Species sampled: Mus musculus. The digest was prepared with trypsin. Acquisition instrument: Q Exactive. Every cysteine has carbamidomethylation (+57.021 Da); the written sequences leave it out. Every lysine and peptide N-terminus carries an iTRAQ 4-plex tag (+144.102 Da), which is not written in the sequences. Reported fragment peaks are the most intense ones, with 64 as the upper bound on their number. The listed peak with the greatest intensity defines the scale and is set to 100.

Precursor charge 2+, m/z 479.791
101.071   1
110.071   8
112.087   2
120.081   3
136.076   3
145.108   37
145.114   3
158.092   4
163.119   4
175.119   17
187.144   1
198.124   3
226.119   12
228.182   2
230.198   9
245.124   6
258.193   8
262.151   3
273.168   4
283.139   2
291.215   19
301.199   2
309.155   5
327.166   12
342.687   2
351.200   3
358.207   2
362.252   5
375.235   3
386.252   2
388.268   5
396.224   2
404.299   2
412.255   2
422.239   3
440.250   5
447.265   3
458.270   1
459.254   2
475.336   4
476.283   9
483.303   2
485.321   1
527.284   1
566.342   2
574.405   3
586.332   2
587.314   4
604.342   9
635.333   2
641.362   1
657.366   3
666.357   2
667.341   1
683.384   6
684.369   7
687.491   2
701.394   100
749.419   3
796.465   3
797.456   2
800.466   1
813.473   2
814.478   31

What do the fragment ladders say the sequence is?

The precursor at m/z 479.791, charge 2+, has a neutral mass of 957.567 Da.

y series, reading in from the C-terminus, initial value water plus a proton (19.018):
y1 175.119: +156.101 = R
y2 262.151: +87.032 = S
y3 375.235: +113.084 = L/I
y4 476.283: +101.048 = T
y5 604.342: +128.059 = Q
y6 701.394: +97.052 = P
Step from the last y ion to MH+: 257.18 = L/I with the terminal +144.10

b ladder (N-terminus first), start = proton (1.007):
b1 258.193: +257.186 = L/I with the terminal +144.10
b3 483.303: +225.110 = a gap, perhaps P + Q

The matching peptide is LPQTLSR; 957.573 Da is its calculated mass. Telling L from I takes more than these masses.

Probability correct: 0.99
Matched peaks: imm. Q 101.071; imm. R-17 112.087; cleaved tag 145.108; y(1)-17 158.092; y(1) 175.119; int(PQ-28) 198.124; int(PQ) 226.119; a(1) 230.198; y(2)-17 245.124; b(1) 258.193; y(2) 262.151; int(PQT-18) 309.155; int(PQT) 327.166; y(6)-17^2 342.687; y(6)^2 351.200; y(3)-17 358.207; y(3) 375.235; int(PQTL) 440.250; y(4)-18 458.270; y(4)-17 459.254; y(4) 476.283; b(3) 483.303; int(PQTLS) 527.284; b(4)-18 566.342; y(5)-18 586.332; y(5)-17 587.314; y(5) 604.342; y(6)-18 683.384; y(6)-17 684.369; y(6) 701.394